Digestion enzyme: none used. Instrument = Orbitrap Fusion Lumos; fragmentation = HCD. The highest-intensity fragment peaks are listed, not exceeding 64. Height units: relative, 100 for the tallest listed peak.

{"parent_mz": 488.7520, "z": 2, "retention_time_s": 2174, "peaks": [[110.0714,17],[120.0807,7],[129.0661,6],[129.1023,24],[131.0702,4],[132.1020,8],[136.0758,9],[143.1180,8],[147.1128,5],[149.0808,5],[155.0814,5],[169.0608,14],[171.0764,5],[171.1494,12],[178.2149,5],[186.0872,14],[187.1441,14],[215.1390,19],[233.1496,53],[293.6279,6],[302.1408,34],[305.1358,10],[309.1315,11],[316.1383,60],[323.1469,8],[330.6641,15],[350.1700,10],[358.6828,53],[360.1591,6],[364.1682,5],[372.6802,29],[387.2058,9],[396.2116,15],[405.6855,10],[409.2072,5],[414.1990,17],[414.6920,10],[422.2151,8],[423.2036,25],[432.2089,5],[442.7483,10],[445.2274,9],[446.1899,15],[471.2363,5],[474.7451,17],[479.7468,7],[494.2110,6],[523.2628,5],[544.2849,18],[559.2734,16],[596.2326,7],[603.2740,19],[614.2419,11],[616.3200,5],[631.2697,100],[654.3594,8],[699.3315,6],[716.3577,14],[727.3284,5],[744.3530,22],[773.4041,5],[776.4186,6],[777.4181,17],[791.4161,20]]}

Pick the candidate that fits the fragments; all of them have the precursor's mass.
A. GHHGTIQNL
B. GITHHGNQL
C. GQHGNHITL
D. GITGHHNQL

The answer is GQHGNHITL, option C. Tally of matched b and y ions: 2 for A, 2 for B, 13 for C and 2 for D.

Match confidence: 0.99
Peak assignments: imm H = 110.0714, y1 = 132.1020, b2-17 = 169.0608, b2 = 186.0872, y2-18 = 215.1390, y2 = 233.1496, b3-18 = 305.1358, internal HGN = 309.1315, b6^2 = 316.1383, b3 = 323.1469, b7-17^2 = 364.1682, b7^2 = 372.6802, y7-18^2 = 387.2058, y7^2 = 396.2116, b8-18^2 = 414.1990, b8-17^2 = 414.6920, internal GNHI = 422.2151, b8^2 = 423.2036, internal HGNH = 446.1899, parent-18^2 = 479.7468, b5 = 494.2110, a6 = 603.2740, b6-17 = 614.2419, b6 = 631.2697, y6 = 654.3594, a7 = 716.3577, b7-17 = 727.3284, b7 = 744.3530, y7-18 = 773.4041, y7 = 791.4161